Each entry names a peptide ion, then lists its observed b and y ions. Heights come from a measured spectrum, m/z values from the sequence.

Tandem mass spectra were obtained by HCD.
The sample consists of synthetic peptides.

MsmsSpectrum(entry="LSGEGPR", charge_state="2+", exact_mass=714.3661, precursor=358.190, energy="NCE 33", ions=[(175.119, 999, "y1"), (201.123, 392, "b2"), (258.145, 539, "b3"), (272.172, 46, "y2"), (329.193, 37, "y3"), (541.262, 21, "b6")])

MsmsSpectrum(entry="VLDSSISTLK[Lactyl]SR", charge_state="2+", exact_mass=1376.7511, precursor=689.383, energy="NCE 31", ions=[(175.119, 999, "y1"), (213.160, 370, "b2"), (262.151, 89, "y2"), (328.187, 353, "b3"), (502.251, 42, "b5"), (575.351, 103, "y4"), (615.335, 166, "b6"), (639.849, 50, "y11(2+)"), (676.399, 207, "y5"), (702.367, 4, "b7"), (763.431, 533, "y6"), (876.515, 158, "y7"), (963.547, 147, "y8"), (1050.579, 114, "y9"), (1165.606, 452, "y10")])

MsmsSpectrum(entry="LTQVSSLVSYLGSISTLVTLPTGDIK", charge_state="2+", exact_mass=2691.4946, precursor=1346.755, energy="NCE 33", ions=[(147.113, 241, "y1"), (215.139, 264, "b2"), (260.197, 999, "y2"), (343.198, 21, "b3"), (442.266, 149, "b4"), (529.298, 246, "b5"), (630.346, 47, "y6"), (679.401, 21, "y13(2+)"), (729.414, 15, "b7"), (743.430, 69, "y7"), (943.546, 461, "y9"), (1078.578, 46, "b10"), (1082.609, 48, "y21(2+)"), (1191.662, 25, "b11")])